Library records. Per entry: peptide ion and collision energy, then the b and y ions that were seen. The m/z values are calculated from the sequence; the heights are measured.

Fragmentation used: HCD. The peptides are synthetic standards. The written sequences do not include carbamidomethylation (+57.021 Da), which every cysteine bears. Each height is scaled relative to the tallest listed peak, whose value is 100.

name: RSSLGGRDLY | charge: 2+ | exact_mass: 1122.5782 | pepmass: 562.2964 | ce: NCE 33
mass/charge, rel. int., label
182.08, 100, y1
244.14, 2, b2
295.17, 2, y2
331.17, 2, b3
357.70, 10, b7^2
415.22, 71, b8^2
444.26, 8, b4
471.76, 12, b9^2
501.28, 5, b5
558.30, 5, b6
680.34, 8, y6
793.42, 3, y7
880.45, 9, y8
967.48, 15, y9

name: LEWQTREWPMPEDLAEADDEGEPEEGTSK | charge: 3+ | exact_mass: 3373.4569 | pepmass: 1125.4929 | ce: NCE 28
mass/charge, rel. int., label
147.11, 8, y1
234.14, 11, y2
243.13, 8, b2
335.19, 7, y3
392.21, 24, y4
521.26, 21, y5
613.80, 10, b9^2
747.35, 100, y7
814.42, 7, b6
876.39, 7, y8
933.42, 31, y9
943.46, 18, b7
1062.46, 13, y10
1123.47, 5, y21^2
1129.54, 49, b8
1177.49, 10, y11
1292.51, 18, y12
1357.64, 37, b10
1363.55, 20, y13
1492.59, 13, y14
1563.63, 7, y15
1566.67, 4, y27^2
1583.73, 3, b12

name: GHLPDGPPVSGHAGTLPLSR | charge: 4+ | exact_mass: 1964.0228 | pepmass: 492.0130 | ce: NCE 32
mass/charge, rel. int., label
175.12, 8, y1
195.09, 30, b2
236.65, 14, y4^2
262.15, 5, y2
289.14, 2, b6^2
308.17, 45, b3
337.67, 9, b7^2
375.24, 9, y3
386.19, 3, b8^2
405.22, 2, b4
431.24, 1, y13^3
463.59, 4, y14^3
472.29, 41, y4
476.27, 13, y9^2
479.24, 2, b10^2
504.78, 6, y10^2
520.25, 3, b5
548.30, 29, y11^2
553.29, 1, y17^3
577.27, 81, b6
585.37, 5, y5
597.83, 17, y12^2
646.36, 100, y13^2
674.33, 3, b7
686.42, 4, y6
690.84, 1, b15^2
694.89, 3, y14^2
743.44, 30, y7
747.38, 1, b16^2
814.48, 32, y8
870.45, 3, b9
951.54, 5, y9
1008.56, 5, y10
1095.59, 10, y11
1194.66, 1, y12

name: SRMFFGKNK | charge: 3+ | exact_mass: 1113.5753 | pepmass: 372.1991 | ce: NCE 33
mass/charge, rel. int., label
147.11, 23, y1
188.09, 2, b3^2
223.64, 3, y4^2
244.14, 100, b2
261.16, 65, y2
297.17, 3, y5^2
375.18, 94, b3
389.25, 10, y3
427.72, 2, b7^2
446.27, 63, y4
484.74, 1, b8^2
522.25, 92, b4
593.34, 15, y5
669.32, 5, b5
726.34, 9, b6
740.41, 2, y6
854.43, 4, b7

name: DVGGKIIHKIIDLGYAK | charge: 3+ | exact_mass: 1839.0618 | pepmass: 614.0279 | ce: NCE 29
mass/charge, rel. int., label
147.11, 11, y1
215.10, 17, b2
218.15, 8, y2
272.12, 2, b3
329.15, 2, b4
342.21, 2, b7^2
381.21, 3, y3
410.74, 3, b8^2
438.23, 5, y4
457.24, 2, b5
474.78, 36, b9^2
510.81, 17, y9^2
531.33, 27, b10^2
551.32, 19, y5
570.32, 5, b6
579.34, 8, y10^2
587.87, 5, b11^2
635.88, 3, y11^2
645.38, 9, b12^2
666.35, 11, y6
683.41, 5, b7
692.42, 8, y12^2
701.92, 2, b13^2
730.44, 5, b14^2
756.47, 4, y13^2
779.43, 26, y7
784.98, 6, y14^2
811.97, 6, b15^2
813.49, 100, y15^2
820.47, 16, b8
847.49, 6, b16^2
892.51, 31, y8
1020.61, 8, y9
1157.67, 4, y10

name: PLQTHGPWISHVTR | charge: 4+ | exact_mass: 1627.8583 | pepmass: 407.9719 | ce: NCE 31
mass/charge, rel. int., label
175.12, 65, y1
211.14, 28, b2
256.65, 37, y4^2
276.17, 43, y2
289.16, 24, b5^2
300.17, 35, y5^2
300.17, 35, y7^3
317.67, 9, b6^2
332.52, 8, y8^3
339.20, 11, b3
356.71, 10, y6^2
375.24, 69, y3
397.21, 11, y10^3
449.75, 19, y7^2
459.24, 15, b8^2
498.27, 28, y8^2
511.28, 26, y13^3
512.29, 64, y4
526.79, 29, y9^2
559.29, 14, b10^2
595.31, 27, y10^2
599.33, 100, y5
645.84, 11, y11^2
712.41, 31, y6
898.49, 13, y7
917.46, 9, b8
1052.56, 12, y9